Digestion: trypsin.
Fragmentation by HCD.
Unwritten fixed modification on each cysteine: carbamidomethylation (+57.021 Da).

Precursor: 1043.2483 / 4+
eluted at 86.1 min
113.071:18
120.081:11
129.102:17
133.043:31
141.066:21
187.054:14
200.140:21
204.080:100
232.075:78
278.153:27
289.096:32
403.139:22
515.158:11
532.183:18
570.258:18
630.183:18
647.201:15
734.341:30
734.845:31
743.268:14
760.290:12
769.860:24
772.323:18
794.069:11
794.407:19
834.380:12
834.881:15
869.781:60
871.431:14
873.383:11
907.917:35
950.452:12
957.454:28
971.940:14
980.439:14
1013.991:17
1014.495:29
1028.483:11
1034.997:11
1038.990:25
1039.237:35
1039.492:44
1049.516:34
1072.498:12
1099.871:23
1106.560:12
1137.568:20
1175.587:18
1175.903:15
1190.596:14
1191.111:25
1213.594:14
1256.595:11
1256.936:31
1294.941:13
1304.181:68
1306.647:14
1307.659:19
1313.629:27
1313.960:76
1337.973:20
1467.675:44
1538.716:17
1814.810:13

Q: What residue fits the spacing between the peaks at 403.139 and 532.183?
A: The residue mass of glutamate (E) is 129.043, which matches the gap of 129.044.

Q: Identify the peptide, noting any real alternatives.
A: {"CAGNEDIITLRAEDNADTLALVFEAPNQEKVSDYEMK": "near certain, 99%"}

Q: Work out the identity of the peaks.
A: 278.153 y2, 570.258 y4, 772.323 y6, 1256.595 y10, 1467.675 y12, 734.341 y12^2, 1538.716 y13, 769.860 y13^2, 834.380 y14^2, 1814.810 y15, 907.917 y15^2, 957.454 y16^2, 1013.991 y17^2, 1049.516 y18^2, 1306.647 y23^2, 871.431 y23^3, 1028.483 y27^3, 1099.871 y29^3, 1137.568 y30^3, 1213.594 y32^3, 1313.629 y35^3, 232.075 b2, 289.096 b3, 403.139 b4, 532.183 b5, 647.201 b6, 760.290 b7, 873.383 b8, 980.439 b18^2, 1072.498 b20^2, 129.102 y1-H2O, 515.158 b5-NH3, 630.183 b6-NH3, 743.268 b7-NH3, 971.940 b18-NH3^2, 133.043 a1, 204.080 a2, 1038.990 precursor-NH3^4, 120.081 immonium F, 734.845 y12^2 13C, 834.881 y14^2 13C, 1014.495 y17^2 13C, 1039.237 precursor-NH3^4 13C, 1039.492 precursor-NH3^4 13C2, 1313.960 y35^3 13C

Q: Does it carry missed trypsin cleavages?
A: 2 missed, following R11 and K30.